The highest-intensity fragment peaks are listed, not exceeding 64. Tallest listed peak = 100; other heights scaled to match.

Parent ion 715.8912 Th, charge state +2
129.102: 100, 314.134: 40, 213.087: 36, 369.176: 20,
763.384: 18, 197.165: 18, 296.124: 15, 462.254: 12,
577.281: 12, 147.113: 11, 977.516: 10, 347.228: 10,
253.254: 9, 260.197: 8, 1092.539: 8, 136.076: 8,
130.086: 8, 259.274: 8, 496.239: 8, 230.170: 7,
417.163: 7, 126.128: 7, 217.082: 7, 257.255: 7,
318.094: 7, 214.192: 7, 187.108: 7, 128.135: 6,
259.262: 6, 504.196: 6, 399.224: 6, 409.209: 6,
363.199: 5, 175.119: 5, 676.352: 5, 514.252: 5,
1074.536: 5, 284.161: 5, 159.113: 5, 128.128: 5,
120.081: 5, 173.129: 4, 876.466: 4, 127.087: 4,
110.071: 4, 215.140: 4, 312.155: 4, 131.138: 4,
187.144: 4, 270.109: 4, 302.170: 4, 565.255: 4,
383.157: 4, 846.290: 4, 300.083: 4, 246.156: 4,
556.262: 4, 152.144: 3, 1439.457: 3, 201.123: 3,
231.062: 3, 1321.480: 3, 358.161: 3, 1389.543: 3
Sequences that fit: {"KIPDTISVDDSIK": "99%"}
Modifications: none
Bond coverage: 10 of 12
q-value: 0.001
Neutral mass: 1429.768 Da
Marked peaks:
y1 +K	147.113
y2 +I	260.197
y3 +S	347.228
y4 +D	462.254
y5 +D	577.281
y6 +V	676.352
y7 +S	763.384
y8 +I	876.466
y9 +T	977.516
y10 +D	1092.539
y1-H2O	129.102
y1-NH3	130.086
y10-H2O	1074.536
a2	214.192
internal TIS-H2O	284.161
internal PDT-H2O	296.124
internal DDS-H2O	300.083
internal TIS	302.170
internal PDT	314.134
internal DDS	318.094
internal SVDD	417.163
internal PDTIS	514.252

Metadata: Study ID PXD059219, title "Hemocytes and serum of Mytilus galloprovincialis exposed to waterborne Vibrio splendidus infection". Sample organism: Mytilus galloprovincialis. Recorded for this sample: run type: fraction series; material: hemocytes; tmt mix: 5 control and 5 Vibrio splendidus infected pools; fraction: high pH fraction 1. The digest was prepared with trypsin. These spectra were measured on LTQ Orbitrap Elite.